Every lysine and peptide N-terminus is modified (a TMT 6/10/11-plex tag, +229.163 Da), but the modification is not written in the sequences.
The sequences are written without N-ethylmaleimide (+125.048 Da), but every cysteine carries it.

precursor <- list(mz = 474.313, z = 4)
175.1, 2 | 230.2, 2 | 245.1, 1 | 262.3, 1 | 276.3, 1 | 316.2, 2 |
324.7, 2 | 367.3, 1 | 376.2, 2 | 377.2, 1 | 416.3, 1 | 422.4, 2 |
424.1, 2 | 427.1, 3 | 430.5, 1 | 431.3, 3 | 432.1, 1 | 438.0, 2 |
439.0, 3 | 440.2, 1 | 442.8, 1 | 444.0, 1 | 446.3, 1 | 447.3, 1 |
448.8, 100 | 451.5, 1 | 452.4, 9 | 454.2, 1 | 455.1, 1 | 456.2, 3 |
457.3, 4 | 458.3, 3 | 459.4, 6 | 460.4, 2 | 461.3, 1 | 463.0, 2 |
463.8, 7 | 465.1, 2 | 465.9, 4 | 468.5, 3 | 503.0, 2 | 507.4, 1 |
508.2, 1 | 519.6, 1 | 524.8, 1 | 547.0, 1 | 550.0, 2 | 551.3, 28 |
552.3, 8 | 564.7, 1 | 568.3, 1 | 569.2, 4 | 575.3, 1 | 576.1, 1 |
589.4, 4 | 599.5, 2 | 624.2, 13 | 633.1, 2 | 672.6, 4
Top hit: HALPPGFVLKK
Conf.: confident
Alternative assignments: none in contention
PTMs: only the fixed ones; Molecular formula: C83[13C]12H155N18[15N]3O18; Theoretical neutral mass: 1893.2173 Da; From protein: Zinc finger CCCH domain-containing protein 15 (Zc3h15, Q3TIV5); Organism: Mus musculus; Measured neutral mass: 1893.223 Da; Order not fixed by the main ion series: H1-L3, P5-K10
Fragment ions:
* 376.2 = y1
* 448.8 = y8 3+
* 551.3 = b3
* 552.3 = b3 isotope
* 624.2 = y7 2+
* 672.6 = y8 2+

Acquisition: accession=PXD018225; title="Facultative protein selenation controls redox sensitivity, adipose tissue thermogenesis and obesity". The biological source of the sample is Mus musculus. Protease used: trypsin. Data were collected with CID fragmentation on LTQ Orbitrap Velos. Fragment masses are of low resolution, good to about 0.5 m/z.